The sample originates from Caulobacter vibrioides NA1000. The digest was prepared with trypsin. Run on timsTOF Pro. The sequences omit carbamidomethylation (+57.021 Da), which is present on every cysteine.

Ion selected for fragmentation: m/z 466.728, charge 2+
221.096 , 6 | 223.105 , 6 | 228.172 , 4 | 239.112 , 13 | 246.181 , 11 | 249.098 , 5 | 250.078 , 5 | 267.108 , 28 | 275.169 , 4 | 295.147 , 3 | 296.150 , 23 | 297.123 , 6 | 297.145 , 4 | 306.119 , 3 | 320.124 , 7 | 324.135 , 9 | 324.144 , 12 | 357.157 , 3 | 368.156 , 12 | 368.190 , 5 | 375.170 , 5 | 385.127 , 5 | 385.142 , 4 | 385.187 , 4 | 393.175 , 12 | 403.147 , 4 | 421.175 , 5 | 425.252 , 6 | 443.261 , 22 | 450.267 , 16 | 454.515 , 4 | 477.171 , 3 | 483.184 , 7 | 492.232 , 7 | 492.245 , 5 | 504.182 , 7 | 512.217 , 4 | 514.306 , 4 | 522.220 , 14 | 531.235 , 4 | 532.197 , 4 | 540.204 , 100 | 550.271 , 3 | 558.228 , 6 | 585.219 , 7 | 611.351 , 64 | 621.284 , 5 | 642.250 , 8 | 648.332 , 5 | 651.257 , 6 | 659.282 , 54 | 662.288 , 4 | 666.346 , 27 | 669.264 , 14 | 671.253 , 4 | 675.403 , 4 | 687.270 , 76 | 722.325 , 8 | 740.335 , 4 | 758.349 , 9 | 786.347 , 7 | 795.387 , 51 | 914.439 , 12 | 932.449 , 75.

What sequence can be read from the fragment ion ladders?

Converting the precursor at m/z 466.728 (2+) to neutral mass gives 931.441 Da.

y-ion ladder, read starting at the C-terminus, from H2O plus a proton (19.018):
y2 246.181: +227.163 = a mass that would fit K + V
y4 450.267: +204.086 = a mass that would fit F + G
y6 666.346: +216.079 = a mass that would fit D + T, or E + S
y7 795.387: +129.041 = E
Remainder from the last y ion to MH+: 137.06 = H

b series | from N-terminus | start H+ (1.007):
b2 267.108: +266.101 = a mass that would fit E + H
b3 368.156: +101.048 = T
b4 483.184: +115.028 = D
b5 540.204: +57.020 = G
b6 687.270: +147.066 = F
b7 786.347: +99.077 = V
MH+ less water exceeds the last b ion by 128.09, corresponding to K

Matched to HETDGFVK, 931.440 Da calc.

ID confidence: 99%
Annotated peaks:
ion	m/z
y2-H2O	228.172
a2	239.112
y2	246.181
b2-H2O	249.098
b2	267.108
int DGF	320.124
b3	368.156
int ETDG	403.147
y4	450.267
b4	483.184
b5	540.204
y6-H2O	648.332
a6	659.282
y6	666.346
b6-H2O	669.264
b6	687.270
a7	758.349
b7	786.347
y7	795.387
prec	932.449